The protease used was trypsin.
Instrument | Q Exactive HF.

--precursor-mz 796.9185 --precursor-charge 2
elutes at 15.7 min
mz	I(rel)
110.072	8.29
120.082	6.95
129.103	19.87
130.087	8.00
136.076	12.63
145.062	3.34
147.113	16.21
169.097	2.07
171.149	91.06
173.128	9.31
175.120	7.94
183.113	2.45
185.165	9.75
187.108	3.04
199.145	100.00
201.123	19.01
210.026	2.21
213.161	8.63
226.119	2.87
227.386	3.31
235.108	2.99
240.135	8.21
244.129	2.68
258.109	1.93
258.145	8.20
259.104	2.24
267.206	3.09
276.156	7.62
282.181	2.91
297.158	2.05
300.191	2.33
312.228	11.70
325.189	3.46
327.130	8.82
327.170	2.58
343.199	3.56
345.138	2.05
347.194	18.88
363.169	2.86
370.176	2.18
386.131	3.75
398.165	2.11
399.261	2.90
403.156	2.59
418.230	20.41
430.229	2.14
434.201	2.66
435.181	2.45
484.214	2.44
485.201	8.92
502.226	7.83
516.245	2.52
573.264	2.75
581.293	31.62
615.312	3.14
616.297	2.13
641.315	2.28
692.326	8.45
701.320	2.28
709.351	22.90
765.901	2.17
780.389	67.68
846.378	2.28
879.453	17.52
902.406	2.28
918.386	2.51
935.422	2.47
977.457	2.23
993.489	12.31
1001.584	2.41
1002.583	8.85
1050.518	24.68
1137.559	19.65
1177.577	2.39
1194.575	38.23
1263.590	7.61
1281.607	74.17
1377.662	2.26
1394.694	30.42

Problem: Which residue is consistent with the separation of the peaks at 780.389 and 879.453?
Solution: The gap equals 99.064 and corresponds to valine (V), which has a residue mass of 99.068.

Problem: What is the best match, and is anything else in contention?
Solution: VVISGSGNVAQYAAEK (secure)

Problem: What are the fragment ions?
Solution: 147.113: y(1) +K, 276.156: y(2) +E, 347.194: y(3) +A, 418.230: y(4) +A, 581.293: y(5) +Y, 709.351: y(6) +Q, 780.389: y(7) +A, 879.453: y(8) +V, 1050.518: y(10) +GN, 1137.559: y(11) +S, 1194.575: y(12) +G, 1281.607: y(13) +S, 1394.694: y(14) +I, 199.145: b(2) +VV, 312.228: b(3) +I, 399.261: b(4) +S, 129.103: y(1)-H2O, 130.087: y(1)-NH3, 258.145: y(2)-H2O, 692.326: y(6)-NH3, 1263.590: y(13)-H2O, 1377.662: y(14)-NH3, 171.149: a(2), 145.062: int(SG), 173.128: int(IS-CO), 183.113: int(IS-H2O), 185.165: int(VI-CO), 201.123: int(IS), 213.161: int(VI), 235.108: int(YA), 259.104: int(SGN), 282.181: int(VIS-H2O), 300.191: int(VIS), 363.169: int(AQY), 434.201: int(AQYA), 136.076: Y immonium